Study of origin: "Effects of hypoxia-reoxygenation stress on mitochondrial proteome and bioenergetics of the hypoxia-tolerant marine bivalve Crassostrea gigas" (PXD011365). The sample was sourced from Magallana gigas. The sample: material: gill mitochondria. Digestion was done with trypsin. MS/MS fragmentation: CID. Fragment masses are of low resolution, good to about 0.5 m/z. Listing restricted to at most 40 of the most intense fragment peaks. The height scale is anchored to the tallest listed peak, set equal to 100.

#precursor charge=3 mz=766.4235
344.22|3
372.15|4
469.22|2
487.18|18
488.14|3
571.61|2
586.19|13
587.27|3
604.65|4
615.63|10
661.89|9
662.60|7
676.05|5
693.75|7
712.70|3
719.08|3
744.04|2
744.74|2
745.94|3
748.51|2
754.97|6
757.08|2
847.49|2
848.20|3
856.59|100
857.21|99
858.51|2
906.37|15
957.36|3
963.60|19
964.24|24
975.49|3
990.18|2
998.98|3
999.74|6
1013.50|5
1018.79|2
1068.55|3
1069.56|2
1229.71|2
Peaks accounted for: 344.22 [a3] | 372.15 [b3] | 469.22 [b4-H2O] | 487.18 [b4] | 488.14 [b4 13C] | 586.19 [b5] | 587.27 [b5 13C] | 615.63 [y11++] | 744.04 [y13++] | 847.49 [y15-H2O++] | 856.59 [y15++] | 906.37 [y16++ or y8] | 963.60 [y17++] | 1068.55 [b9] | 1069.56 [b9 13C] | 1229.71 [y11]
Peptide: (ac)-TEVDVPQTRPPEPLSIHIVK
Match probability: 0.90
Mods: acetylation on the N-terminus
Formula: C103H169N27O32
Theoretical neutral mass: 2296.2427 Da
Precursor error: +2.6 ppm
Share of listed intensity explained: 49%
Cleavages seen: 5 of 19
Observed mass: 2296.249 Da
Stretches of unproven order: T1-V3, P6-Q7, T8-R9, P10-K20